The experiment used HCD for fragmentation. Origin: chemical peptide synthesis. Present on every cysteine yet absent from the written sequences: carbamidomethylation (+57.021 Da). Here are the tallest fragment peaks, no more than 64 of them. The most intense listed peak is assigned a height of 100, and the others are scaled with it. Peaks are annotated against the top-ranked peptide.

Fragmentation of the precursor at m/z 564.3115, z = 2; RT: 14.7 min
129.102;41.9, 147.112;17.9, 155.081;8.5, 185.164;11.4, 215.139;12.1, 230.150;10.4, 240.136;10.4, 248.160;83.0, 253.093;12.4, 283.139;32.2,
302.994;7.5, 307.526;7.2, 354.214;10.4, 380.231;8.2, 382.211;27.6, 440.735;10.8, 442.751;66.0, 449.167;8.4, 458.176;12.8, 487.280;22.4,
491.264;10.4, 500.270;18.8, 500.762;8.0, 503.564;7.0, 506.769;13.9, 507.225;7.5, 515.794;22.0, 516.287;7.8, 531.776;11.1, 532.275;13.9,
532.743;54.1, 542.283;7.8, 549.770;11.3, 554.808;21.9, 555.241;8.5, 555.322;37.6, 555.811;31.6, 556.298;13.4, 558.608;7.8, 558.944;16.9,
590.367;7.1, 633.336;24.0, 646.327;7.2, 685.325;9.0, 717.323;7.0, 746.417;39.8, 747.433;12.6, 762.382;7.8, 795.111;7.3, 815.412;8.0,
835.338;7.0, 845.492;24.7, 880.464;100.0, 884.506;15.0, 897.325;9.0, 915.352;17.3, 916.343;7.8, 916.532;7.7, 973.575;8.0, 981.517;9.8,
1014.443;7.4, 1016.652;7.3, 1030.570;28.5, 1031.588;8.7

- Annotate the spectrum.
  147.112 y1+ +K, 248.160 y2+ +T, 633.336 y5+ +NRD, 746.417 y6+ +I, 845.492 y7+ +V, 916.532 y8+ +A, 487.280 y9++ +G, 1030.570 y10+ +G, 515.794 y10++, 155.081 b2+ +PG, 283.139 b4+ +GA, 382.211 b5+ +V, 880.464 b9+, 440.735 b9++, 981.517 b10+ +T, 491.264 b10++, 129.102 y1-H2O+, 230.150 y2-H2O+, 747.433 b8-H2O+, 354.214 a5+, 555.811 precursor-NH3++

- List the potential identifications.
  PGGAVINRDTK
Probability correct: 99%
Also possible: none

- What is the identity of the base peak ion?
  At m/z 880.464: b9+, corresponding to the first 9 residues (PGGAVINRD), charge 1+.

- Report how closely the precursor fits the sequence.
  Using the theoretical m/z of 564.3120, one obtains an error of -0.9 ppm.